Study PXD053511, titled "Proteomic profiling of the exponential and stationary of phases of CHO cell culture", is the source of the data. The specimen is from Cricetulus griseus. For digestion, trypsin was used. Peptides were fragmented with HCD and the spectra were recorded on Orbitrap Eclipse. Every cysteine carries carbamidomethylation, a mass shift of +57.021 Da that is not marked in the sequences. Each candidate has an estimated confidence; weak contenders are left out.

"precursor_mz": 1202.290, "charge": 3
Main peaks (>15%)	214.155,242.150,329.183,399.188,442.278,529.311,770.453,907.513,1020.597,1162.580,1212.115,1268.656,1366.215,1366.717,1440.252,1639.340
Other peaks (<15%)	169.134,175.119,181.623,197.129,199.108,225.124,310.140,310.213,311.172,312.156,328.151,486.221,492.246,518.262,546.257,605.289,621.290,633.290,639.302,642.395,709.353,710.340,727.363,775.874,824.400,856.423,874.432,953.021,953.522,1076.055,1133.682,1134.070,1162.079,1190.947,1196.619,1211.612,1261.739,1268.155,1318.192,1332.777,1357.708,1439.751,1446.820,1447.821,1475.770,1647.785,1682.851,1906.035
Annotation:
m/z 169.134: internal PV-CO
m/z 175.119: y1
m/z 197.129: internal PV
m/z 199.108: internal PT
m/z 214.155: a2
m/z 225.124: b2-NH3
m/z 242.150: b2
m/z 310.140: internal PTE-H2O
m/z 310.213: internal PVL
m/z 311.172: b3-H2O
m/z 312.156: b3-NH3
m/z 328.151: internal PTE
m/z 329.183: b3
m/z 399.188: internal PTEA
m/z 442.278: y4
m/z 529.311: y5
m/z 546.257: internal PTEAF
m/z 639.302: b6-NH3
m/z 642.395: y6
m/z 709.353: b7-H2O
m/z 710.340: b7-NH3
m/z 727.363: b7
m/z 770.453: y7
m/z 856.423: b8-H2O
m/z 874.432: b8
m/z 907.513: y8
m/z 953.021: y18++
m/z 953.522: y18++ iso1
m/z 1020.597: y9
m/z 1076.055: y20++
m/z 1133.682: y10
m/z 1162.079: y22++
m/z 1162.580: y22++ iso1
m/z 1196.619: p-NH3+++
m/z 1211.612: y23++
m/z 1212.115: y23++ iso1
m/z 1261.739: y11
m/z 1268.155: y24++
m/z 1268.656: y24++ iso1
m/z 1332.777: y12
m/z 1357.708: y26-NH3++
m/z 1366.215: y26++
m/z 1439.751: y27++
m/z 1440.252: y27++ iso1
m/z 1446.820: y13
m/z 1447.821: y13 iso1
Suggested sequence: QLSPTEAFPVLVGDMDNSGSLNAQIIHQLSPGLR
Conf.: confident, 99%
Mods: none | Chemical formula: C157H254N44O51S | Theoretical neutral mass: 3603.8355 Da | Bonds covered: 20 of 33 | Precursor neutral mass: 3603.848 Da | Order not shown by the fragments: Q1-L2, P4-A7, P9-V10, G13-D14, M15-D16, N17-L21, P31-L33